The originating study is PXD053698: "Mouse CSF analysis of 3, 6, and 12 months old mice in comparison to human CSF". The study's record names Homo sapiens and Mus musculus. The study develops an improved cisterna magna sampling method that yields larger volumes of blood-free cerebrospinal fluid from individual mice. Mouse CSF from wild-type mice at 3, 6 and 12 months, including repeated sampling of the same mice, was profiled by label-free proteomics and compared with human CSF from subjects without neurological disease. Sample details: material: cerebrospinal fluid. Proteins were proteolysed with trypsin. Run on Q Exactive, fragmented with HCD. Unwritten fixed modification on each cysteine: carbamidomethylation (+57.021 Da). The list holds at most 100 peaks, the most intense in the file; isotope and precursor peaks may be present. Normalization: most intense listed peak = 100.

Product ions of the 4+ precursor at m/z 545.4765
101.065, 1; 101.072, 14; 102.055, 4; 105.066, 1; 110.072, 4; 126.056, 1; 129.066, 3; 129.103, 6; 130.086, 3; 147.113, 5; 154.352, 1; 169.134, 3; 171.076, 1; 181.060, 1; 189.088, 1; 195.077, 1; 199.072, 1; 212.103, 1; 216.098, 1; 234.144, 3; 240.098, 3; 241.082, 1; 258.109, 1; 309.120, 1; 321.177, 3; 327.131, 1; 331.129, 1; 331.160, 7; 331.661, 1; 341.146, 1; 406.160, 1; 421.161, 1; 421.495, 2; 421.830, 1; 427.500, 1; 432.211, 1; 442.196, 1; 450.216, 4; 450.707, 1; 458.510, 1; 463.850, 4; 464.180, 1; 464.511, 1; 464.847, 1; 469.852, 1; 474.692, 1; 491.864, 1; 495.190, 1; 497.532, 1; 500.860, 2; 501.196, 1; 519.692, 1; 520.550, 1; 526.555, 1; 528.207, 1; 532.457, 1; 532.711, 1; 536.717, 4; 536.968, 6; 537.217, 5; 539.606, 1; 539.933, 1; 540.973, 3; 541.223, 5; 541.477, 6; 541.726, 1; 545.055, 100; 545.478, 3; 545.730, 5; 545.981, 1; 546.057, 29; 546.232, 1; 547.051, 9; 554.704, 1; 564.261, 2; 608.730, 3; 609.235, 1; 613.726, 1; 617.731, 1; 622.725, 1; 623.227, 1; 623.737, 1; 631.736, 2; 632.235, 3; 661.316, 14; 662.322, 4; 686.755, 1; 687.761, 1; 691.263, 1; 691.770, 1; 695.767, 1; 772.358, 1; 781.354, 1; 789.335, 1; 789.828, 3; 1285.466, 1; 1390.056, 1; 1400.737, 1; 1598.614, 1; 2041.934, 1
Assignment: ESQEQPVSDSHQQPNESSK and a calcium ion in place of two protons (+37.947 Da), position not fixed by the fragments, highly likely, 90%
From protein: SPARC-like protein 1 (Sparcl1, P70663)
Species: Mus musculus
Neutral mass: 2177.877 Da
Fragment assignments: y1 (147.113), y2 (234.144), y3 (321.177), y4 (450.216), y5 (564.261), y6 (661.316), y6 2+ (331.160), y12 2+ (691.263), y14 2+ (789.335), y14 3+ (526.555), b11 2+ (631.736), b12 2+ (695.767), y1-H2O (129.103), y1-NH3 (130.086), y4-H2O (432.211), y7-NH3 (772.358), y8-NH3 2+ (450.707), b2-H2O (199.072), b3-H2O (327.131), b11-H2O 2+ (622.725), b11-NH3 2+ (623.227), b12-H2O 2+ (686.755), b14-NH3 (1598.614), a1 (102.055), a2 (189.088), prec-H2O 4+ (540.973), prec-NH3 4+ (541.223), prec 4+ (545.478), internal-PN (212.103), internal-SQ (216.098), internal-QE-H2O (240.098), internal-QE (258.109), internal-PNE (341.146), immonium Q (101.072), immonium H (110.072), y6 2+ M+1 (331.661), prec-NH3 4+ M+1 (541.477), prec-NH3 4+ M+2 (541.726), prec 4+ M+1 (545.730), prec 4+ M+2 (545.981), prec 4+ M+3 (546.232), b11 2+ M+1 (632.235), y6 M+1 (662.322), y12 2+ M+1 (691.770)